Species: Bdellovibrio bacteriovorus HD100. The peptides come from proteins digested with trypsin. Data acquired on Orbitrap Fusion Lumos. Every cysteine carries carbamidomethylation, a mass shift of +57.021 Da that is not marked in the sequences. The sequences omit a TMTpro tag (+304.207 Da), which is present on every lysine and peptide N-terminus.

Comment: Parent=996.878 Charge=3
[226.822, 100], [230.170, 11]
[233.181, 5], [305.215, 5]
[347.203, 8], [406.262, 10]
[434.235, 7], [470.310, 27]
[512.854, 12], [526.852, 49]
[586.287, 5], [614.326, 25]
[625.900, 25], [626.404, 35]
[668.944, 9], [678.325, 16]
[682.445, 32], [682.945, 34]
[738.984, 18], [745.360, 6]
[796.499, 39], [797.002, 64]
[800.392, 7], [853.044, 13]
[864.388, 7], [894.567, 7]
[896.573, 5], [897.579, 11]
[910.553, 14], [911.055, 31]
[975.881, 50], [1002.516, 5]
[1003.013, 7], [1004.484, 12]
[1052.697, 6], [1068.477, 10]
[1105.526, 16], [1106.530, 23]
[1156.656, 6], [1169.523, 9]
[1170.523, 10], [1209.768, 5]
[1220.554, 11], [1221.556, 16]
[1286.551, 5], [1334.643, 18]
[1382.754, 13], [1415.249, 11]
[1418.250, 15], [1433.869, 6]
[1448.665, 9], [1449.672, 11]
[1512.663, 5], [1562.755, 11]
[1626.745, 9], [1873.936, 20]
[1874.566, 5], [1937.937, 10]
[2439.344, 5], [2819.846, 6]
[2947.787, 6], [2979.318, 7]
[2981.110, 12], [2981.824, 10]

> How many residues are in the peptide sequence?
Length: 22 residues.

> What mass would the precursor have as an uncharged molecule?
With 1.00728 as the proton mass, (m/z − 1.00728) × 3 = 2987.612 Da.

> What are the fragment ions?
305.215 [cleaved tag] | 347.203 [y3] | 406.262 [b1] | 434.235 [y4] | 470.310 [b3²⁺] | 526.852 [b4²⁺] | 614.326 [y6-CH4SO] | 625.900 [b6²⁺] | 626.404 [b6²⁺ M+1] | 678.325 [y6] | 682.445 [b7²⁺] | 682.945 [b7²⁺ M+1] | 738.984 [b8²⁺] | 796.499 [b9²⁺] | 797.002 [b9²⁺ M+1] | 800.392 [y8-CH4SO] | 853.044 [b10²⁺] | 864.388 [y8] | 910.553 [b11²⁺] | 1004.484 [y10-CH4SO] | 1052.697 [b4] | 1068.477 [y10] | 1105.526 [y11-CH4SO] | 1106.530 [y11-CH4SO M+1] | 1169.523 [y11] | 1170.523 [y11 M+1] | 1220.554 [y12-CH4SO] | 1221.556 [y12-CH4SO M+1] | 1448.665 [y14-CH4SO] | 1449.672 [y14-CH4SO M+1] | 1512.663 [y14]

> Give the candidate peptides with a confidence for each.
TTKLPTIIDIDTGFGEPM(ox)SATR
Posterior probability: 99%

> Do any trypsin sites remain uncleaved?
1: after K3.

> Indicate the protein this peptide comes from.
Methylisocitrate lyase (Bd2502, Q6MKA5), residues 81 to 102.

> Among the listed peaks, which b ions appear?
b1, b3, b4, b6, b7, b8, b9, b10 and b11.